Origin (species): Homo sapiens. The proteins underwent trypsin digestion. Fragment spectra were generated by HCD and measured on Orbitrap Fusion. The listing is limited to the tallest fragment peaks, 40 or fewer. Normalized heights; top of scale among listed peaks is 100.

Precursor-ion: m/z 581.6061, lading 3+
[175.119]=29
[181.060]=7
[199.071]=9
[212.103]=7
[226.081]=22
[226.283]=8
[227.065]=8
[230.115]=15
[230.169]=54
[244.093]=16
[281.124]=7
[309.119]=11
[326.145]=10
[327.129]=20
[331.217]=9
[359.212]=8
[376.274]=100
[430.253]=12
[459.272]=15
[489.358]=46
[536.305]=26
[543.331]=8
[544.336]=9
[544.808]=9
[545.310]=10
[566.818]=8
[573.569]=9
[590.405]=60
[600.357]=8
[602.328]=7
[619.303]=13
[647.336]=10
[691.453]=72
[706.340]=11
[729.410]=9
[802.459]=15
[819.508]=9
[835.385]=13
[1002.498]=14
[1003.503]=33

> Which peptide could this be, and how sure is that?
1. [TMT6plex]-TQC[Carbamidomethyl]SEEDQC[Carbamidomethyl]K[TMT6plex], confident, 99%

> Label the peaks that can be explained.
230.169: whole tag, 331.217: b1+, 376.274: y1+, 459.272: b2+, 536.305: y2+, 619.303: b3+, 647.336: y3-NH3+, 706.340: b4+, 835.385: b5+

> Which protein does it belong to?
Protein fem-1 homolog B (FEM1B, Q9UK73), residues 457 to 466.